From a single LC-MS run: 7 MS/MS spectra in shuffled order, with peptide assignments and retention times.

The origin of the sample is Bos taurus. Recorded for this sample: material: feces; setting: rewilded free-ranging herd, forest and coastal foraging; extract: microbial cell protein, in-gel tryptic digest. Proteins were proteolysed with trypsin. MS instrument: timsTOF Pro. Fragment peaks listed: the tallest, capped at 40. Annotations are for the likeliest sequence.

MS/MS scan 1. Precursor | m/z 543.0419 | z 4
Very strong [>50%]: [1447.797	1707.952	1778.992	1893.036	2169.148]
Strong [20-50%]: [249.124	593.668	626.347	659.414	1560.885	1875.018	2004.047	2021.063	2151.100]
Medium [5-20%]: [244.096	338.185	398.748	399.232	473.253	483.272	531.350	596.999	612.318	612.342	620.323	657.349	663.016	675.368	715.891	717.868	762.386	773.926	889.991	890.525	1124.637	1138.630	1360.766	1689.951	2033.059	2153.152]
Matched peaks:
249.124  a2
338.185  internal LSH
483.272  y13+++
531.350  y5
593.668  y16+++
659.414  y6
715.891  y13-NH3++
889.991  y16++
1124.637  y10
1360.766  y12
1447.797  y13
1560.885  y14
1689.951  y15-H2O
1707.952  y15
1778.992  y16
1875.018  y17-H2O
1893.036  y17
2004.047  y18-H2O
2169.148  parent
Candidate: FENAFLSHVISQHQALLSK (prob. 99%)
tR = 56.2 min

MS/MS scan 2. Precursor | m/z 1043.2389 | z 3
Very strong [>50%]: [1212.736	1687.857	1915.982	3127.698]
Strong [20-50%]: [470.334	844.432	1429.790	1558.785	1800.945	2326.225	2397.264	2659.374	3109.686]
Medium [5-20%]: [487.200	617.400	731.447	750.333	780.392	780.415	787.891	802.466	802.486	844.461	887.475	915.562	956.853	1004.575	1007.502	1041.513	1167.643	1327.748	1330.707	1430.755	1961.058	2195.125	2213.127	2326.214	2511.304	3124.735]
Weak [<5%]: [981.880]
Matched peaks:
470.334  y4
487.200  internal EELD
617.400  y5
731.447  y6
802.486  y7
844.432  b14++
915.562  y8
1004.575  b9
1041.513  b18-H2O++
1167.643  b10
1212.736  y11
1327.748  y12
1330.707  b11
1429.790  b12
1687.857  b14
1800.945  b15
1915.982  b16
1961.058  y17
2195.125  b19-H2O
2213.127  b19
2326.225  b20
2397.264  b21
2511.304  b22
3127.698  parent
Candidate: ADIHLVELLYYVEELDPSLLANFPLLK (prob. 99%)
tR = 84.2 min

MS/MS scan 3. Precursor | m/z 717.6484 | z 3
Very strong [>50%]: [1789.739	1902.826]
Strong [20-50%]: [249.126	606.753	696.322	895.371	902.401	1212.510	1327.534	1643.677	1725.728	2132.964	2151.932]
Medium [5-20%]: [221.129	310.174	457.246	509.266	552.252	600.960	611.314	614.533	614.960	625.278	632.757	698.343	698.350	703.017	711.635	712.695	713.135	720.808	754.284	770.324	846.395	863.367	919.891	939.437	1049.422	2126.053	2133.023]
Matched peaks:
221.129  a2
249.126  b2
310.174  y2
457.246  y3
606.753  y10++
611.314  y5
696.322  parent-CH4SO+++
698.350  y6
720.808  y12++
895.371  y15++
902.401  y8
939.437  b8
1212.510  y10
1327.534  y11
1789.739  y15
1902.826  y16
Candidate: TFIFSDLDYM[Oxidation]GM[Oxidation]SPGFYK (prob. 90%)
tR = 69.7 min

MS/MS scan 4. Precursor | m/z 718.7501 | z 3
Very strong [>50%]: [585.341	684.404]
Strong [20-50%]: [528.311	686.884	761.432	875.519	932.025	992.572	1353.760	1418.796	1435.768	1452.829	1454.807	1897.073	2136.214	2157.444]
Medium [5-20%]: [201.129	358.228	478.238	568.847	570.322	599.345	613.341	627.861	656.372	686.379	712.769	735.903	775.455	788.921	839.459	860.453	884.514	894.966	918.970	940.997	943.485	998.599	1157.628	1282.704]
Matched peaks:
528.311  y6
570.322  b11-H2O++
585.341  y7
684.404  y8
686.379  b13++
761.432  b7
775.455  y16++
875.519  y18++
884.514  y10
932.025  b19-NH3++
992.572  y20++
1157.628  b11
1353.760  b13-H2O
1452.829  b14-H2O
1897.073  y19
Candidate: GLSFTVRPGELLTVVGPVGAGK (prob. 99%)
tR = 70.9 min

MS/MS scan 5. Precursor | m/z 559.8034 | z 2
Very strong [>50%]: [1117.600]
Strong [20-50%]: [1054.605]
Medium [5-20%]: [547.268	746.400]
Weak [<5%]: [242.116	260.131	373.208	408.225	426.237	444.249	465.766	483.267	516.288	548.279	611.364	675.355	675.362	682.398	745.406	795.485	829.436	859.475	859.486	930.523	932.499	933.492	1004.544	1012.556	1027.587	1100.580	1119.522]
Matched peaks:
242.116  b3-H2O
373.208  b4
426.237  b5-H2O
444.249  b5
465.766  y8++
483.267  y4-CH4SO
516.288  y9++
547.268  y4
611.364  y5-CH4SO
675.362  y5
682.398  y6-CH4SO
746.400  y6
795.485  y7-CH4SO
859.486  y7
930.523  y8
Candidate: STALAKPQM[Oxidation]R (prob. 99%)
tR = 7.3 min

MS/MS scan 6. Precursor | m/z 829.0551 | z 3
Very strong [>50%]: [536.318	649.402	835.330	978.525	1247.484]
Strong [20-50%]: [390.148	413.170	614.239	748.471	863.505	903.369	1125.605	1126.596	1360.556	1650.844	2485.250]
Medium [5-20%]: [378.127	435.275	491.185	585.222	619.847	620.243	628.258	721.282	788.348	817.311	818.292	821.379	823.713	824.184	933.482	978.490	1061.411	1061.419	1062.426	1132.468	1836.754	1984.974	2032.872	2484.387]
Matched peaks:
390.148  b4
413.170  internal PEAD
435.275  y3
491.185  b5
536.318  y4
619.847  y10++
620.243  b6
649.402  y5
721.282  b7
748.471  y6
817.311  b8-H2O
818.292  b8-NH3
835.330  b8
863.505  y7
933.482  y16++
978.525  y8
1061.419  b10
1062.426  b10 iso1
1125.605  y9
1132.468  b11
1247.484  b12
1360.556  b13
1650.844  y14
1836.754  b17
2032.872  b19-H2O
Candidate: GM[Oxidation]GQTETNPEADLFDDVITFIR (prob. 99%)
tR = 81.3 min

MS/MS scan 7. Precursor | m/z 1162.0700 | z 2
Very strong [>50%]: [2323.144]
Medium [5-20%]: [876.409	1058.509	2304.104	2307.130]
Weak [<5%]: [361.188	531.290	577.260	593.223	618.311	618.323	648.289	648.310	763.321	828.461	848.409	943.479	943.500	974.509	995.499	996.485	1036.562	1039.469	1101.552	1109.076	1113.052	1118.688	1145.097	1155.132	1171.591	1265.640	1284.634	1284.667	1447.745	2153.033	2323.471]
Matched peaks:
361.188  y3
531.290  y5
577.260  b5
618.323  y6
648.289  b6
763.321  b7
828.461  y8
848.409  a8
876.409  b8
943.479  y9
995.499  y18++
1039.469  b9
1058.509  y10
1171.591  y11
1265.640  b11
1284.667  y12
1447.745  y13
2153.033  y19
2323.144  parent
Candidate: AVYQDADIYLLDDPLSAVDAR (prob. 99%)
tR = 76.7 min